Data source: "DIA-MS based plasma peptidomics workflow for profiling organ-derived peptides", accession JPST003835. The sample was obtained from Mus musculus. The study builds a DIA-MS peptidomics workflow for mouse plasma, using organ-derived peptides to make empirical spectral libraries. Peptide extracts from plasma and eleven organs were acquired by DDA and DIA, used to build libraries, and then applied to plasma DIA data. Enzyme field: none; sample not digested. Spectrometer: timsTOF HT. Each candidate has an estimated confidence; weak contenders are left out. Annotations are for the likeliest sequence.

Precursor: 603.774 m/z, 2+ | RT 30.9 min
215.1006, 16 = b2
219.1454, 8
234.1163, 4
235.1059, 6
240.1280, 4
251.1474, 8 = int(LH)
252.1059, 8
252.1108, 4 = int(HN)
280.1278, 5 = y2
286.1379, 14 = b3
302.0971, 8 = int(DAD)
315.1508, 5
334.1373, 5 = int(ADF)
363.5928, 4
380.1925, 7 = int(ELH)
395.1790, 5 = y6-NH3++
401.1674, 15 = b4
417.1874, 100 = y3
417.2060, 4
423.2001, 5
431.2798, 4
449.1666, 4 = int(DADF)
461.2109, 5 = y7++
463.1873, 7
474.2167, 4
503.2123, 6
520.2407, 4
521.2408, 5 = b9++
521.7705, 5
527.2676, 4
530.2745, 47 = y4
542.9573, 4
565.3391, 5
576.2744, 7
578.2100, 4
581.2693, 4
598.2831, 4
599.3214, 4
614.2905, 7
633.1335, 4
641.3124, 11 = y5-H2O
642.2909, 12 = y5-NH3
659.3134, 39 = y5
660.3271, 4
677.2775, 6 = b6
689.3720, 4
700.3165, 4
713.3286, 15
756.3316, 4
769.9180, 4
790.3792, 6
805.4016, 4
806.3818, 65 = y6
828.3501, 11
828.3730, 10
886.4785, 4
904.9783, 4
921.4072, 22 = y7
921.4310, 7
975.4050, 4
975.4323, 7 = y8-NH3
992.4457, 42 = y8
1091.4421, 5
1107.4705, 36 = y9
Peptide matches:
#1 VDADFELHNF 0.99
Modifications: none | Formula: C55H75N13O18 | Bond coverage: 9 of 9 | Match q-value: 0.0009 | Protein match: Protein DDI1 homolog 2 (Ddi2, A2ADY9) | Location: 21-30 | Precursor neutral mass: 1205.533 Da | Residues the ladder does not order: none